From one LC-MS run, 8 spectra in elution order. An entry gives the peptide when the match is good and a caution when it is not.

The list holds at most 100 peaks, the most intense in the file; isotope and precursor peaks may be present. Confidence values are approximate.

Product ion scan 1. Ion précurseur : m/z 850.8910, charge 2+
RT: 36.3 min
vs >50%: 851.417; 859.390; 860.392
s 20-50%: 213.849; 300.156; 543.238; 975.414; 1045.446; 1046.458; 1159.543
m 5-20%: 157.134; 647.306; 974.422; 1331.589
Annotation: 647.306 [y7] | 859.390 [y9] | 974.422 [y10] | 1045.446 [y11] | 300.156 [b3] | 543.238 [b6] | 157.134 [a2] | 860.392 [y9 isotope] | 1046.458 [y11 isotope]
Possible identities:
1) IADAGDIADPDGSAGEAR | very likely

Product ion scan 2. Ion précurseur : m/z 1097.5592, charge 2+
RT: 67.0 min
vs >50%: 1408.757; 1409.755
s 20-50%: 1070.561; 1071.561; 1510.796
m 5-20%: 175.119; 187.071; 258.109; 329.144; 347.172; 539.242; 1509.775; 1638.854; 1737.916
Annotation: 175.119 [y1] | 347.172 [y3] | 1070.561 [y12] | 1408.757 [y15] | 1509.775 [y16] | 329.144 [b4] | 539.242 [b6-H2O] | 187.071 [int. GE] | 258.109 [int. AGE] | 1071.561 [y12 isotope] | 1409.755 [y15 isotope]
Possible identities:
1) EAAGEVQTPLQGPAAASLGVGDR | very likely

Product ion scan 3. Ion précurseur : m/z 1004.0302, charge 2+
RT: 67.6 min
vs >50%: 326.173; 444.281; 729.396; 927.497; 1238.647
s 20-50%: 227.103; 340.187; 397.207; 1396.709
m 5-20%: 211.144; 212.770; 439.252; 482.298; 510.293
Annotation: 444.281 [y4] | 729.396 [y7] | 927.497 [y9] | 1238.647 [y12] | 1396.709 [y14] | 211.144 [b2] | 340.187 [b3] | 439.252 [b4] | 510.293 [b5] | 482.298 [a5] | 227.103 [int. PE] | 326.173 [int. PEV] | 397.207 [int. PEVA]
Possible identities:
1) LPEVATGTPVDPTPGMPTVK | very likely

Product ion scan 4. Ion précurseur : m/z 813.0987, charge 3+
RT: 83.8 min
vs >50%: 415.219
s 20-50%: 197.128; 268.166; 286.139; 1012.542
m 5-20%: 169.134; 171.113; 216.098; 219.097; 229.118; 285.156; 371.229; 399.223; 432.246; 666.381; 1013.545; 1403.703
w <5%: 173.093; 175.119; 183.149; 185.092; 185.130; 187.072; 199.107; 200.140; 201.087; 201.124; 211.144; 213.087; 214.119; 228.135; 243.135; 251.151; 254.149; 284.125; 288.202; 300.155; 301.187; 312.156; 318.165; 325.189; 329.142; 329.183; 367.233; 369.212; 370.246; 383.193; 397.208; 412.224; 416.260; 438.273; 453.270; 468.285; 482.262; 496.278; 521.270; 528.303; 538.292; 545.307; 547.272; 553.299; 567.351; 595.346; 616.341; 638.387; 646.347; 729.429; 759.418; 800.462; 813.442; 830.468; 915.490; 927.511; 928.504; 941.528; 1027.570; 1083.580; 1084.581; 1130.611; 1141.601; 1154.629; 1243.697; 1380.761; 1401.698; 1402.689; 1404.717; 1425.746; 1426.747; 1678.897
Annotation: 175.119 [y1] | 288.202 [y2] | 416.260 [y3] | 545.307 [y4] | 616.341 [y5] | 729.429 [y6] | 800.462 [y7] | 915.490 [y8] | 1012.542 [y9] | 1083.580 [y10] | 1154.629 [y11] | 201.087 [b2] | 927.511 [b8] | 1141.601 [b10] | 1425.746 [b14] | 173.093 [a2] | 1013.545 [y9 isotope] | 1084.581 [y10 isotope] | 1426.747 [b14 isotope]
Possible identities:
1) AEPNRFLVVDAAAAPDAIAEQIR | very likely

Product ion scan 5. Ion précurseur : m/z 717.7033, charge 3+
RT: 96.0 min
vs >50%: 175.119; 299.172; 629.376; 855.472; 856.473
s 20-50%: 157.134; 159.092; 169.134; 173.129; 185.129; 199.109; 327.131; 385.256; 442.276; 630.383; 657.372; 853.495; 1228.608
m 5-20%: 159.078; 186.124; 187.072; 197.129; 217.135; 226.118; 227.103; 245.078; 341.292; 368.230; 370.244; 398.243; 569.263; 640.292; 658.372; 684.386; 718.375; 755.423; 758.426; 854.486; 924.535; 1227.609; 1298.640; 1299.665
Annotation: 175.119 [y1] | 385.256 [y3] | 629.376 [y5] | 758.426 [y6] | 855.472 [y7] | 185.129 [b2] | 299.172 [b3] | 398.243 [b4] | 368.230 [y3-NH3] | 157.134 [a2] | 370.244 [a4] | 169.134 [int. VP-CO] | 197.129 [int. VP] | 199.109 [int. PE-CO] | 226.118 [int. QP] | 227.103 [int. PE] | 327.131 [int. PND] | 640.292 [int. PNDLEA] | 630.383 [y5 isotope] | 856.473 [y7 isotope]
Possible identities:
1) ALNVPNDLEAMQPEPFPLR | very likely

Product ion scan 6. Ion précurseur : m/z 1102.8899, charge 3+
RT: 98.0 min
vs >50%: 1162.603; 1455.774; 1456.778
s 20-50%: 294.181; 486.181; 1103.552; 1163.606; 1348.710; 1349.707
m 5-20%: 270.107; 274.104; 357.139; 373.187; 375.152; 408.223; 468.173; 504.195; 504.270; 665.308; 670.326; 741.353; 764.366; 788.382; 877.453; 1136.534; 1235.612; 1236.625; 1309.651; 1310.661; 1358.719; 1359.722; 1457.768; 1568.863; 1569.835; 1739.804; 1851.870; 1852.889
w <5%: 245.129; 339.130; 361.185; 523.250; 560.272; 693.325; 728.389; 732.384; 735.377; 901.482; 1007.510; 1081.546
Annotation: 504.270 [y4] | 732.384 [y6] | 1162.603 [y10] | 1358.719 [y12] | 1455.774 [y13] | 728.389 [y13++] | 1568.863 [y14] | 274.104 [b3] | 375.152 [b4] | 504.195 [b5] | 1851.870 [b19] | 357.139 [b4-H2O] | 486.181 [b5-H2O] | 245.129 [int. PF] | 294.181 [int. PPV] | 373.187 [int. PFQ] | 560.272 [int. PGYLE] | 1163.606 [y10 isotope] | 1359.722 [y12 isotope] | 1456.778 [y13 isotope]
Possible identities:
1) SEGTEPFQVAAAGGHAEVLPPVPGYLEVELDK | very likely

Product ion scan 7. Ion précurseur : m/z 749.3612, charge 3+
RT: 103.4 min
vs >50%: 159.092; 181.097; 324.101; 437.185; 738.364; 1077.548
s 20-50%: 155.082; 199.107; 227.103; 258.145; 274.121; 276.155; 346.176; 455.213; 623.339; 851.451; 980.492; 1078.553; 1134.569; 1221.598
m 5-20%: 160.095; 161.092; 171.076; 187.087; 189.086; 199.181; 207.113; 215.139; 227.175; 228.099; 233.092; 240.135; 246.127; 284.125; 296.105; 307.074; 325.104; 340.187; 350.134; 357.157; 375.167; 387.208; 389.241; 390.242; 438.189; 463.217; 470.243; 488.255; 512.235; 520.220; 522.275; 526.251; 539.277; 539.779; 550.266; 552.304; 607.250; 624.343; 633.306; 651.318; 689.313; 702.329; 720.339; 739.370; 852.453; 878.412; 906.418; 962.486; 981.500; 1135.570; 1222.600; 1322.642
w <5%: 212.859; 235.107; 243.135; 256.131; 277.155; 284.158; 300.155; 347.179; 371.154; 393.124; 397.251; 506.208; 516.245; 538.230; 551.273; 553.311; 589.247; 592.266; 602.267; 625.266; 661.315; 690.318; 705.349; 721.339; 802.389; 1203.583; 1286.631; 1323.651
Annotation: 276.155 [y2] | 389.241 [y3] | 552.304 [y4] | 623.339 [y5] | 738.364 [y6] | 851.451 [y7] | 980.492 [y8] | 1077.548 [y9] | 539.277 [y9++] | 1134.569 [y10] | 1221.598 [y11] | 1322.642 [y12] | 324.101 [b2] | 437.185 [b3] | 550.266 [b4] | 651.318 [b5] | 258.145 [y2-H2O] | 962.486 [y8-H2O] | 1203.583 [y11-H2O] | 633.306 [b5-H2O] | 720.339 [b6-H2O] | 906.418 [b7-H2O] | 296.105 [a2] | 522.275 [a4] | 155.082 [int. GP] | 161.092 [int. TS-CO] | 171.076 [int. TS-H2O] | 189.086 [int. TS] | 199.107 [int. PE-CO] | 199.181 [int. LI-CO] | 207.113 [int. AY-CO] | 215.139 [int. IT] | 227.103 [int. PE] | 227.175 [int. LI] | 235.107 [int. AY] | 243.135 [int. EL] | 246.127 [int. C[Carbamidomethyl]L-CO] | 274.121 [int. C[Carbamidomethyl]L] | 277.155 [int. YI] | 284.125 [int. GPE] | 300.155 [int. LDA] | 340.187 [int. PEL] | 350.134 [int. DAY] | 357.157 [int. TSW-H2O] | 371.154 [int. SGPE] | 375.167 [int. TSW] | 387.208 [int. C[Carbamidomethyl]LI] | 455.213 [int. PELD] | 463.217 [int. LDAY] | 488.255 [int. C[Carbamidomethyl]LIT] | 526.251 [int. PELDA] | 689.313 [int. PELDAY] | 159.092 [W immonium] | 160.095 [W immonium isotope] | 325.104 [b2 isotope] | 390.242 [y3 isotope] | 438.189 [b3 isotope] | 539.779 [y9++ isotope] | 551.273 [b4 isotope] | 553.311 [y4 isotope] | 624.343 [y5 isotope] | 690.318 [int. PELDAY isotope] | 721.339 [b6-H2O isotope] | 739.370 [y6 isotope] | 852.453 [y7 isotope] | 981.500 [y8 isotope] | 1078.553 [y9 isotope] | 1135.570 [y10 isotope] | 1222.600 [y11 isotope] | 1323.651 [y12 isotope]
Possible identities:
1) YC[Carbamidomethyl]LITSWTSGPELDAYIEK | near certain

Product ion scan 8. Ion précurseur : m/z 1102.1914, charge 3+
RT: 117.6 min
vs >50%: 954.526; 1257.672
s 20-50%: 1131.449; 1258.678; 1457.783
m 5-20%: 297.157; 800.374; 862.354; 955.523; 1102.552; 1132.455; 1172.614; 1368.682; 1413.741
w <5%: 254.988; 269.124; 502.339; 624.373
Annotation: 502.339 [y4] | 1257.672 [y11] | 1457.783 [y13] | 862.354 [b8] | 1131.449 [b11] | 269.124 [int. PGN] | 1132.455 [b11 isotope] | 1258.678 [y11 isotope]
Possible identities:
1) TAAC[Carbamidomethyl]SHAYPGDPGNFGMLTVPSDELVDLLTR | toss-up

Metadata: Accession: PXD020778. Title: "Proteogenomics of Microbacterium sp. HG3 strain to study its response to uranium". The sample was sourced from Microbacterium sp. Proteins were separated by SDS-PAGE, gel bands were excised and digested with trypsin, and peptides were analysed by nanoLC-MS/MS with a 180-min gradient on a Q Exactive HF. The sample: strain: HG3. Cleaved with trypsin. The instrument was Q Exactive HF.